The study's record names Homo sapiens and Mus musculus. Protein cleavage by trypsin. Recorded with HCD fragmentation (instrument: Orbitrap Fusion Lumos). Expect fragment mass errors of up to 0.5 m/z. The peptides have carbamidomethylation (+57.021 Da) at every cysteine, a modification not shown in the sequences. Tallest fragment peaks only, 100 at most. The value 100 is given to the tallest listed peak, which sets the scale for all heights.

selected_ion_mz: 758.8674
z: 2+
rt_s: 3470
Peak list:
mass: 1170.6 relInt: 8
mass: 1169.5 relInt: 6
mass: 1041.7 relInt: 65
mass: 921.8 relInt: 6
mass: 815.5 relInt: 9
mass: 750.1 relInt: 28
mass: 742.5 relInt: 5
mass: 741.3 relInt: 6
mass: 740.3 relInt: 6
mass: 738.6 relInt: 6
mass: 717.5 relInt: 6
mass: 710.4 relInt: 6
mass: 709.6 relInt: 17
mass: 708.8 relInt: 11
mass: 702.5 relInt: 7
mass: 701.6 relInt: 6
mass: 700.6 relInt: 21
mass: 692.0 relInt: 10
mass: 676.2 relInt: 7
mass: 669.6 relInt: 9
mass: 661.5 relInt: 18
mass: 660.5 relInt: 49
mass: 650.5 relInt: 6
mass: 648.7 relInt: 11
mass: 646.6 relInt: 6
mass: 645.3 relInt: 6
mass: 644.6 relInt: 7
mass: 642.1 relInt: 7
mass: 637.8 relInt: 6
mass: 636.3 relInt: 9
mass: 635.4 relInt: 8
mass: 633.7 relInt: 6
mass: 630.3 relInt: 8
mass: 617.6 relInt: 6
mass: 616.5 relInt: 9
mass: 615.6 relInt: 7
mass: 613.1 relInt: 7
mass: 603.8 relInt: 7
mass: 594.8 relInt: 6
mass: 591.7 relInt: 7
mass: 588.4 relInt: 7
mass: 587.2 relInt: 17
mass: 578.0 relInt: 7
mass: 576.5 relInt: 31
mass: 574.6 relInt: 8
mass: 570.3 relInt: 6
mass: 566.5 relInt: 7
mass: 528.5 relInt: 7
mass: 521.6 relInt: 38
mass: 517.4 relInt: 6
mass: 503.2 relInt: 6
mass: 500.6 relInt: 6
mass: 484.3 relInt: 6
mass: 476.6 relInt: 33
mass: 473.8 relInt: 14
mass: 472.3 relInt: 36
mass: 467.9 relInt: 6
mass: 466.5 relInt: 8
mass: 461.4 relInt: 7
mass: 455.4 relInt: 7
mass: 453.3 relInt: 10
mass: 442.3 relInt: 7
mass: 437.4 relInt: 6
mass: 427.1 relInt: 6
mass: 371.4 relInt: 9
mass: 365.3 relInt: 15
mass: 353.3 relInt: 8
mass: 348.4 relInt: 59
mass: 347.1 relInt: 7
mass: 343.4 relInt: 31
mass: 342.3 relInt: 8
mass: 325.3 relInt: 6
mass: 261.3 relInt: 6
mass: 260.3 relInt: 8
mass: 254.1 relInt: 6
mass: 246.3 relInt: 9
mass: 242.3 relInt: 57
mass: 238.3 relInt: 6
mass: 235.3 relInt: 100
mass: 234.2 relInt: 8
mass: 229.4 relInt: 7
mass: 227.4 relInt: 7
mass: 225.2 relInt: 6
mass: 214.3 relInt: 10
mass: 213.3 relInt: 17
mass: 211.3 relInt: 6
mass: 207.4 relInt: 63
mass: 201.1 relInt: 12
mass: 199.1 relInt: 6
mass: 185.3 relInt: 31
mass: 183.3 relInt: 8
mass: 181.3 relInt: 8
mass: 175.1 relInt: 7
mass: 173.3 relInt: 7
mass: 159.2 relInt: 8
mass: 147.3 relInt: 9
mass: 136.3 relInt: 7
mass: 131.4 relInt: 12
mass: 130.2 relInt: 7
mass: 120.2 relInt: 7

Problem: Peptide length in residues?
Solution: 13 residues.

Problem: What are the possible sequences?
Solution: SFLQPEDLDEPAR, probability 99%

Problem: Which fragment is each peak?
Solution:
| m/z | ion |
|---|---|
| 120.2 | immonium F |
| 207.4 | a2 |
| 229.4 | y2-NH3 |
| 235.3 | b2 |
| 246.3 | y2 |
| 343.4 | y3 |
| 348.4 | b3 |
| 455.4 | y4-NH3 |
| 472.3 | y4 |
| 476.6 | b4 |
| 521.6 | y9 2+ |
| 576.5 | y10-H2O 2+ |
| 700.6 | y6 |
| 701.6 | y6 13C |
| 702.5 | b6 |
| 750.1 | precursor-H2O 2+ |
| 815.5 | y7 |
| 1041.7 | y9 |

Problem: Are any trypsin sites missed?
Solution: It has none.

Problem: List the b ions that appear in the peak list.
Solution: b2, b3, b4 and b6.

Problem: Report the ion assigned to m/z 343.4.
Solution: The peak at m/z 343.4 is the ion y3, which here means the last 3 residues (PAR), charge 1+.

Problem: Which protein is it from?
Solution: Nucleoredoxin-like protein 1 (Nxnl1, Q8VC33, Mus musculus), residues 162 to 174.